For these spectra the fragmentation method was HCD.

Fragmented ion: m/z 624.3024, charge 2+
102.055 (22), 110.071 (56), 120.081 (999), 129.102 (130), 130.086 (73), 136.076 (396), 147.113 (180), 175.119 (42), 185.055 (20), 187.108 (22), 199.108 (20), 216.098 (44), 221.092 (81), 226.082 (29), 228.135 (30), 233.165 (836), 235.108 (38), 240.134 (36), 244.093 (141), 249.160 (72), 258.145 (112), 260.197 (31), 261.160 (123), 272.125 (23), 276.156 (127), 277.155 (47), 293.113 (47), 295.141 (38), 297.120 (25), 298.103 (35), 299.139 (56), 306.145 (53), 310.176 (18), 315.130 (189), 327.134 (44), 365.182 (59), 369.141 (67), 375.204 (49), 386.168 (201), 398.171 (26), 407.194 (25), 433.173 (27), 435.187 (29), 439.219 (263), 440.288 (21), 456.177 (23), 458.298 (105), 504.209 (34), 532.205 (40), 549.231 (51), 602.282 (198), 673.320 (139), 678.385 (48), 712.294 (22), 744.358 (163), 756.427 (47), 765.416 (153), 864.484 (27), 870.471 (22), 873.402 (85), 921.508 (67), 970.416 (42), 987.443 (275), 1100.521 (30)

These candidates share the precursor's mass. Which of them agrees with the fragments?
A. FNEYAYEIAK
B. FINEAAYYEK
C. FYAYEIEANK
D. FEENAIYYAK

B; FINEAAYYEK.

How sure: 99%
Assigned peaks: 120.081 is immonium F, 233.165 is a2, 136.076 is immonium Y, 987.443 is y8, 439.219 is y3, 386.168 is internal-NEAA, 602.282 is y4, 315.130 is internal-NEA, 147.113 is y1, 744.358 is y6, 244.093 is internal-NE, 673.320 is y5, 129.102 is y1-H2O, 276.156 is y2, 261.160 is b2, 258.145 is y2-H2O, 873.402 is y7, 130.086 is y1-NH3, 299.139 is internal-YY-CO, 306.145 is internal-AAY, 375.204 is b3, 293.113 is internal-YE, 216.098 is internal-NE-CO, 327.134 is internal-YY, 970.416 is y8-NH3, 235.108 is internal-AY, 1100.521 is y9, 228.135 is internal-IN, 226.082 is internal-NE-H2O, 435.187 is internal-EAAY, 398.171 is internal-AYY, 297.120 is internal-NEA-H2O, 456.177 is internal-YYE, 272.125 is internal-EAA, 102.055 is immonium E